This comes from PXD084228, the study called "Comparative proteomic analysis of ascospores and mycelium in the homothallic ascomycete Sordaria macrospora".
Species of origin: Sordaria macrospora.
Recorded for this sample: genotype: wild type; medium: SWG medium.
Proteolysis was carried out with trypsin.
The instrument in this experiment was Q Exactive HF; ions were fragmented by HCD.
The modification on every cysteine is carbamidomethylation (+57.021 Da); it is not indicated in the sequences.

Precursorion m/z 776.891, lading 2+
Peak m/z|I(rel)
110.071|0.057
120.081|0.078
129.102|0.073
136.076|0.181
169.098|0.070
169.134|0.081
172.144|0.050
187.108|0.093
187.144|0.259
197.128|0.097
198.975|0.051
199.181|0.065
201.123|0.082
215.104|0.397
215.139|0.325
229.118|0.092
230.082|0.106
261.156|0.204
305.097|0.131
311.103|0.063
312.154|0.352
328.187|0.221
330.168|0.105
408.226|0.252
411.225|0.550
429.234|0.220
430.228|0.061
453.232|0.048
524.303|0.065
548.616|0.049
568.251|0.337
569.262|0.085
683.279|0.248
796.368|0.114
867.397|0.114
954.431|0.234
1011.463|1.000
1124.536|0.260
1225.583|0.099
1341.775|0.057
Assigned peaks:
| m/z | ion |
|---|---|
| 261.16 | y3 |
| 408.23 | y4 |
| 568.25 | y5 |
| 683.28 | y6 |
| 796.37 | y7 |
| 867.40 | y8 |
| 954.43 | y9 |
| 1011.46 | y10 |
| 1124.54 | y11 |
| 1225.58 | y12 |
| 215.10 | b2 |
| 328.19 | b3 |
| 429.23 | b4 |
| 129.10 | y1-H2O |
| 411.23 | b4-H2O |
| 524.30 | b5-H2O |
| 187.11 | a2 |
| 187.14 | int LT-CO |
| 197.13 | int LT-H2O |
| 201.12 | int DL-CO |
| 215.14 | int LT |
| 229.12 | int DL |
| 312.15 | int DLT-H2O |
| 330.17 | int DLT |
| 120.08 | immonium F |
Putative peptide: VDLTIGSALDCFGGK
Est. probability: 99%
Modified residues: only the fixed ones; Molecular formula: C67H109N17O23S; Theoretical neutral mass: 1551.7603 Da; Matched intensity: 84%; From protein: Phosphoribosylformimino-5-aminoimidazole carboxamide ribotide isomerase (SMACR_02273, A0A8S8ZFS5); Protein positions: 80-94; Species: Sordaria macrospora; Order not fixed by the main ion series: V1-D2, G13-K15